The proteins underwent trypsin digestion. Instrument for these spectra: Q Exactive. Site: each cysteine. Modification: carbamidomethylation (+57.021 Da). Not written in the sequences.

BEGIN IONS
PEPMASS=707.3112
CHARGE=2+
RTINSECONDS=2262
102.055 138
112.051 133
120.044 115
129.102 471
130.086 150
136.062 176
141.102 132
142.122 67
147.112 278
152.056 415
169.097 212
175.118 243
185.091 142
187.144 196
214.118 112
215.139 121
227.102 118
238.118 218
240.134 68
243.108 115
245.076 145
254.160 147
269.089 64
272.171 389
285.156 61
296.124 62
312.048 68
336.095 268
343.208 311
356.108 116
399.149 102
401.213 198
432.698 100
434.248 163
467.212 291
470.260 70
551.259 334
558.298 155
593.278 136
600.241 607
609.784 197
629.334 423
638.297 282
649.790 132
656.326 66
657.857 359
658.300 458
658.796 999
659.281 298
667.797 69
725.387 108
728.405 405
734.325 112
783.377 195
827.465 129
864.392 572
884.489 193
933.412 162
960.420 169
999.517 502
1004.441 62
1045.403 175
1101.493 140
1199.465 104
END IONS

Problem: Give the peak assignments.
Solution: [(147.11, "y1"), (551.26, "y5"), (638.30, "y6"), (864.39, "y8"), (432.70, "y8++"), (1199.47, "y11"), (600.24, "y11++"), (215.14, "b2"), (129.10, "y1-H2O"), (130.09, "y1-NH3"), (933.41, "y9-H3PO4"), (467.21, "y9-H3PO4++"), (1004.44, "y10-H3PO4"), (1101.49, "y11-H3PO4"), (187.14, "a2"), (336.10, "PAS[Phospho] internal"), (102.06, "imm E")]

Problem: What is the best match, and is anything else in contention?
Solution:
- LTPAS[Phospho]PESSSTEK (very high)